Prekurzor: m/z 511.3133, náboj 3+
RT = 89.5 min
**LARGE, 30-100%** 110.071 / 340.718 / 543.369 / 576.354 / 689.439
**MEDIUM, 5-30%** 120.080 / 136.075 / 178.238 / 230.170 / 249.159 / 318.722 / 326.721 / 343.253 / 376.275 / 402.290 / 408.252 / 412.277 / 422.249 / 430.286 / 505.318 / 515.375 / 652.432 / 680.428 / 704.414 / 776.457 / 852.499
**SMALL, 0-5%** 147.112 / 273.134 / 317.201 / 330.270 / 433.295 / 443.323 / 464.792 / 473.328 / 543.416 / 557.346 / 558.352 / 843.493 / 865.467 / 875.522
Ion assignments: imm. H 110.071, imm. Y 136.075, intact tag 230.170, b1 317.201, b4 2+ 340.718, y1 376.275, a2 402.290, b2-H2O 412.277, b5 2+ 422.249, b2 430.286, y2 505.318, a3 515.375, b3 543.369, y3 576.354, a4 652.432, b4 680.428, y4 689.439, b5 843.493, y5 852.499
Assignment: (tmt)-SILHYIAEK(tmt)
Estimated probability: 99%
Intensity explained: 83%
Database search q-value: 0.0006
Protein: glutathione transferase (GSTA4, A0ABI7YEF1)
Residues: 70-78
Protein's organism: Felis catus
Observed mass: 1530.918 Da
Residues the ladder does not order: none

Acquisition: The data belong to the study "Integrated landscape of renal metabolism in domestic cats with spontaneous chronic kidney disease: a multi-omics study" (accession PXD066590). Sampled organism(s): Felis catus. Sample details: material: kidney medulla. Digestion protease: trypsin. Measurements were performed with Orbitrap Fusion Lumos as the instrument.